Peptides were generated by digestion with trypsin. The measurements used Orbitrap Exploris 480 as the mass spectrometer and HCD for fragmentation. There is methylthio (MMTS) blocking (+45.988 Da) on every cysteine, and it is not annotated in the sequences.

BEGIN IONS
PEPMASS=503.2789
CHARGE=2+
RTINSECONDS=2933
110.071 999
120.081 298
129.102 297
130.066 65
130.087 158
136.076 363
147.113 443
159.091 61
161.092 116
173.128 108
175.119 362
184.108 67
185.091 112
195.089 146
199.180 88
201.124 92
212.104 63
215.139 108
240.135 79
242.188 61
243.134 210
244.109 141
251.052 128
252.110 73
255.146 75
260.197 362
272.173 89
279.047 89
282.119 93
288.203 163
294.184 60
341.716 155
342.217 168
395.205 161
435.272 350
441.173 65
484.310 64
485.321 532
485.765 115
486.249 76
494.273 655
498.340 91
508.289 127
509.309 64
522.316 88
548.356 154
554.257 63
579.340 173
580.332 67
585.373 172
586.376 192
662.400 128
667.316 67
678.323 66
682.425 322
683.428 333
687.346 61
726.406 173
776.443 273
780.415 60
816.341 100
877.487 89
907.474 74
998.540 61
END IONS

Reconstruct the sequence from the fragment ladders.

The precursor m/z of 503.2789 at charge 2+ translates to a neutral mass of 1004.543 Da.

With water plus a proton (19.018) as the starting point, the y ladder from the C-terminus reads:
y1 175.119: +156.101 = R
y2 288.203: +113.084 = L/I
y3 435.272: +147.069 = F
y4 548.356: +113.084 = L/I
y5 662.400: +114.044 = N
y6 776.443: +114.043 = N
y7 877.487: +101.044 = T
Spacing between the final y ion and MH+: 128.06 = Q

Matched to QTNNIFLR, 1004.540 Da calc. The mass differences alone cannot distinguish L from I.

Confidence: 99%
Ion assignments:
120.081	imm(F)
175.119	y1+
212.104	b2-H2O+
288.203	y2+
435.272	y3+
441.173	b4-NH3+
494.273	p-H2O++
548.356	y4+
554.257	b5-NH3+
662.400	y5+
776.443	y6+
877.487	y7+